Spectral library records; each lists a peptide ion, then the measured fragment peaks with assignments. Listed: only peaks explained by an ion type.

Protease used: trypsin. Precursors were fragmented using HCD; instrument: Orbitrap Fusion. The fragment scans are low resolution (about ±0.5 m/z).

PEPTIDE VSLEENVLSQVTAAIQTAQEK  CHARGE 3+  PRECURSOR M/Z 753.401
129.0 / 39 y1-H2O+
159.0 / 25 a2+
187.2 / 24 b2+
387.2 / 20 y3-NH3+
404.2 / 30 y3+
429.2 / 25 b4+
475.2 / 36 y4+
672.3 / 32 b6+
771.4 / 58 b7+
772.4 / 24 b7+ M+1
884.4 / 40 b8+
953.5 / 18 b9-H2O+
959.4 / 69 y9+
960.5 / 35 y9+ M+1
1060.5 / 100 y10+
1061.5 / 36 y10+ M+1
1081.5 / 19 b10-H2O+
1099.4 / 32 b10+
1159.7 / 23 y11+
P(correct): 99%

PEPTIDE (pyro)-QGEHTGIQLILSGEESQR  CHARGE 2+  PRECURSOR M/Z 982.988
169.0 / 33 b2+
175.1 / 77 y1+
407.1 / 38 a4+
435.1 / 100 b4+
536.2 / 53 b5+
593.2 / 43 b6+
678.3 / 34 a7+
705.3 / 36 y6+
706.3 / 74 b7+
792.3 / 85 y7+
793.3 / 41 y7+ M+1
834.3 / 86 b8+
835.3 / 44 b8+ M+1
905.3 / 98 y8+
947.4 / 70 b9+
1018.5 / 56 y9+
1060.4 / 74 b10+
1061.5 / 41 b10+ M+1
1131.6 / 67 y10+
1132.5 / 53 y10+ M+1
1259.6 / 81 y11+
1429.7 / 59 y13+
1430.7 / 40 y13+ M+1
1530.8 / 39 y14+
P(correct): 99%